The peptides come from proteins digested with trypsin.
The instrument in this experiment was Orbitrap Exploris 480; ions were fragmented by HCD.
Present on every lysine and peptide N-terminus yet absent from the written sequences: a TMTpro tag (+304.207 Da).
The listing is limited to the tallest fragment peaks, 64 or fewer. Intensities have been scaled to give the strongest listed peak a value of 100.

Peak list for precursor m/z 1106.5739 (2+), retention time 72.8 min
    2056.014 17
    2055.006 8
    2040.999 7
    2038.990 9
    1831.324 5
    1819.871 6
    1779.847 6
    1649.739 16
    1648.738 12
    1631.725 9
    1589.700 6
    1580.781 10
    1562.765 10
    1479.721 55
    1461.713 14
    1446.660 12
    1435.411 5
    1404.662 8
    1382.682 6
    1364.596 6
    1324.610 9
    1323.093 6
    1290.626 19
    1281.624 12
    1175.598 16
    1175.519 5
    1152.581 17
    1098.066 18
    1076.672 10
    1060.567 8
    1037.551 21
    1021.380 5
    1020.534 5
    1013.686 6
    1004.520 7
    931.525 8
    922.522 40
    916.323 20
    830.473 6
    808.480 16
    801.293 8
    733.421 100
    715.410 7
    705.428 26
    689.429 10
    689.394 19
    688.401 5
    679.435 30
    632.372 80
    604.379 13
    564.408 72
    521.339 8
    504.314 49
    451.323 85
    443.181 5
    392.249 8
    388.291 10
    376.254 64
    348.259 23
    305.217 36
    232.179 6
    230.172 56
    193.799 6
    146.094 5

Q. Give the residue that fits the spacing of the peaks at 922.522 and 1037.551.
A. Observed 115.029, residue mass 115.027, matched to aspartate (D).

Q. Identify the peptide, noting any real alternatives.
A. AQQTPTEDDNEDLK
Reliability: 99%
Other contenders: none

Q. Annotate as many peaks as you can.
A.
mz,ion
451.323,y1
564.408,y2
679.435,y3
808.480,y4
922.522,y5
1037.551,y6
1152.581,y7
1281.624,y8
1382.682,y9
1479.721,y10
1580.781,y11
376.254,b1
504.314,b2
632.372,b3
733.421,b4
830.473,b5
931.525,b6
1060.567,b7
1175.598,b8
1290.626,b9
1404.662,b10
1648.738,b12
1020.534,y6-NH3
1461.713,y10-H2O
1562.765,y11-H2O
1819.871,y13-NH3
715.410,b4-H2O
1631.725,b12-NH3
348.259,a1
604.379,a3
705.428,a4
1098.066,precursor-NH3²⁺
443.181,internal-PTED
305.217,cleaved tag
1649.739,b12+i

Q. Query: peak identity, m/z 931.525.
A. That peak, m/z 931.525, is b6: the first 6 residues (AQQTPT), charge 1+.